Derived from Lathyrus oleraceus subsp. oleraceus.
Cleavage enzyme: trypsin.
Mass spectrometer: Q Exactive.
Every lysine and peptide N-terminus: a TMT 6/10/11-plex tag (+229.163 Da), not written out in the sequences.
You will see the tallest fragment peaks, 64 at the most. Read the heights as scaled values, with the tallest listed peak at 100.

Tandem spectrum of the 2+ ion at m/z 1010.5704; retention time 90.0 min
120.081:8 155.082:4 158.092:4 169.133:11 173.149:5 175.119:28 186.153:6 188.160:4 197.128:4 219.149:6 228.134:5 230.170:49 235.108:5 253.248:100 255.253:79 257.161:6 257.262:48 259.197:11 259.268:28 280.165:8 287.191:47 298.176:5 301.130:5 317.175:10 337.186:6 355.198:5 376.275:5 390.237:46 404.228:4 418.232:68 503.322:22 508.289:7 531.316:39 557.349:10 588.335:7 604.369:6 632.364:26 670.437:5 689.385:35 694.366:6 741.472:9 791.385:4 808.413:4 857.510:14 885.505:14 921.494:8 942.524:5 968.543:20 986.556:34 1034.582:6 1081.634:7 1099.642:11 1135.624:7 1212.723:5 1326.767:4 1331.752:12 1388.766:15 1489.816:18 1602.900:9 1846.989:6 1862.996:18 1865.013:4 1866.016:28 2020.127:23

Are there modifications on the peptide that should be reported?
No modifications to list.

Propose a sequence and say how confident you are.
1. GMLTGPVTILNWSFVR (confidence 99%)

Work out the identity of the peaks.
[(418.232, "b2"), (230.170, "tag ion"), (287.191, "b1"), (390.237, "a2"), (531.316, "b3"), (689.385, "b5"), (986.556, "b8"), (175.119, "y1"), (632.364, "b4"), (2020.127, "precursor"), (503.322, "a3"), (968.543, "b8-H2O"), (1489.816, "y13"), (1388.766, "y12"), (857.510, "a7"), (885.505, "b7"), (1331.752, "y11"), (169.133, "int(PV-CO)"), (259.197, "a1"), (1099.642, "b9"), (1602.900, "y14"), (280.165, "int(PVT-H2O)"), (120.081, "Imm-F"), (921.494, "y7"), (1081.634, "b9-H2O"), (508.289, "y4"), (1135.624, "y9"), (257.161, "y2-NH3"), (604.369, "a4"), (694.366, "y5"), (1034.582, "y8"), (355.198, "int(TGPV)"), (301.130, "int(NW)"), (235.108, "int(SF)"), (298.176, "int(PVT)"), (228.134, "int(LN)"), (1212.723, "b10"), (155.082, "int(GP)"), (197.128, "int(PV)"), (808.413, "y6"), (791.385, "y6-NH3"), (404.228, "y3-NH3"), (158.092, "y1-NH3"), (1326.767, "b11")]

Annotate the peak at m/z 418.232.
The ion observed at m/z 418.232 is b2. It represents the first 2 residues (GM), charge 1+.

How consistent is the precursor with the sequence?
With a calculated m/z of 1010.5662, the error comes to +4.2 ppm.

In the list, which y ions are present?
y1, y4, y5, y6, y7, y8, y9, y11, y12, y13 and y14.